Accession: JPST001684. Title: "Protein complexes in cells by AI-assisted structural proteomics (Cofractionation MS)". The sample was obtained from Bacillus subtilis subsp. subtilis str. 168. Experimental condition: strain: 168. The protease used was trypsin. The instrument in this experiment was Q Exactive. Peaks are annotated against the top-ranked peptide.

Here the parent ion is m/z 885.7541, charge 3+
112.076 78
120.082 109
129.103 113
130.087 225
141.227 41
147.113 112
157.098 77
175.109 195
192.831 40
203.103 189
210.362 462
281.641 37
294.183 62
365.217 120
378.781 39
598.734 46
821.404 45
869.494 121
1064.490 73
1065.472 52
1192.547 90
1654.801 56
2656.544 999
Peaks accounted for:
147.11 y1 +K
294.18 y2 +F
365.22 y3 +A
821.40 y7
1064.49 y9 +DQ
1192.55 y10 +Q
203.10 b2 +TT
129.10 y1-H2O
130.09 y1-NH3
175.11 a2
120.08 Imm-F
Proposed peptide: TTPYKHEPFTNFQDQNNVEAFK 0.90
Modified residues: none; Formula: C120H171N31O38; Error: +0.1 ppm; Explained intensity: 39%; Cleavages seen: 7 of 21; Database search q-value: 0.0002; Neutral mass: 2654.240 Da; Order taken from the database: P3-F12, D14-Q15, N16-E19